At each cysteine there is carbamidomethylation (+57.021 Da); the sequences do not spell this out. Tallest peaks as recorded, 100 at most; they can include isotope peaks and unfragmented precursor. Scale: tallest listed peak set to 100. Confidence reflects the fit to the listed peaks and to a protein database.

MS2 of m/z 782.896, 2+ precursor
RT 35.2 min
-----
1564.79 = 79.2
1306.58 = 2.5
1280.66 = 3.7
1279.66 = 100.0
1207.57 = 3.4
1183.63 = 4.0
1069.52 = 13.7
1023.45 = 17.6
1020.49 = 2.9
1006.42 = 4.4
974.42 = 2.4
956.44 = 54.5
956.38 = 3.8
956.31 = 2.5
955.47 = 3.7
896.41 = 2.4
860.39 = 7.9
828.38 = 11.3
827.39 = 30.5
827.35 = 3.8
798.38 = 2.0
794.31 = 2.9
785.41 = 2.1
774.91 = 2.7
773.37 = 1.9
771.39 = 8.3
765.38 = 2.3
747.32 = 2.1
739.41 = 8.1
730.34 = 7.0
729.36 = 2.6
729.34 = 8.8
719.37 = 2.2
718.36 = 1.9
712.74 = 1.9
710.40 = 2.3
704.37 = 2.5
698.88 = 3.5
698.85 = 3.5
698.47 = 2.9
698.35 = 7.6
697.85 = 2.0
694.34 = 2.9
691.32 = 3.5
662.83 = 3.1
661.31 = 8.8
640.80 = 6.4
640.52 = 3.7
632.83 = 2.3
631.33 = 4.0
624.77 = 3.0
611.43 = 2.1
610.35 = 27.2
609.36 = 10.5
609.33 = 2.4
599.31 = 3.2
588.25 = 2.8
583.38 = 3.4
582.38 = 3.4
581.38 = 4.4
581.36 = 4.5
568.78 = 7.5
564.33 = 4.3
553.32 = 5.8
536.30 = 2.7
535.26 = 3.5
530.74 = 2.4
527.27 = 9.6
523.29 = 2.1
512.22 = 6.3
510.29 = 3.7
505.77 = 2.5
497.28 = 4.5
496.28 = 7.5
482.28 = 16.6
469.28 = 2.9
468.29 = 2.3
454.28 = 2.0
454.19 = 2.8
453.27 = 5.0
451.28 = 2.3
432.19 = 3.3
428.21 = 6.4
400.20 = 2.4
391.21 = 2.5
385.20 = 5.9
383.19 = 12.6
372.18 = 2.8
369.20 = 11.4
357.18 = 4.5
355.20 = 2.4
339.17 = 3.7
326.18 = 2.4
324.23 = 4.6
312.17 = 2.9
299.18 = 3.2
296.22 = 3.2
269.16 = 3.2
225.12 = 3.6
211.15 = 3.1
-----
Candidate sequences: {"GLDPLIEGCGALGHR": "very strong, 99%"}
Modified residues: only the fixed ones
Elemental formula: C66H109N21O21S
Theoretical neutral mass: 1563.7828 Da
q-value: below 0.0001
Protein: Exopolyphosphatase (ppx1, A0A0H3C928)
Neutral mass: 1563.777 Da
Order not shown by the fragments: G1-L2, G8-C9, H14-R15
Peaks accounted for: 312.17 y2, 369.20 y3, 482.28 y4, 553.32 y5, 610.35 y6, 827.39 y8, 956.44 y9, 1069.52 y10, 535.26 y10²⁺, 1279.66 y12, 697.85 y13²⁺, 383.19 b4, 496.28 b5, 609.36 b6, 955.47 b9, 536.30 y5-NH3, 631.33 y12-H2O²⁺, 355.20 a4, 1564.79 prec, 324.23 internal-PLI, 453.27 internal-PLIE, 510.29 internal-PLIEG, 454.28 internal-PLIE+i, 497.28 b5+i, 1280.66 y12+i
Further peaks fit a co-eluting peptide: EINAIYMMAHSGAR, charge 2, m/z 782.37; its peaks: 527.27 y5, 860.39 y8, 1023.45 y9, 1207.57 y11

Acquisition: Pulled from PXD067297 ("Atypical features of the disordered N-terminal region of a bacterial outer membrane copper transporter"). Sampled organism(s): Caulobacter vibrioides NA1000. The enzyme used for digestion was trypsin. The mass spectrometer was timsTOF Pro.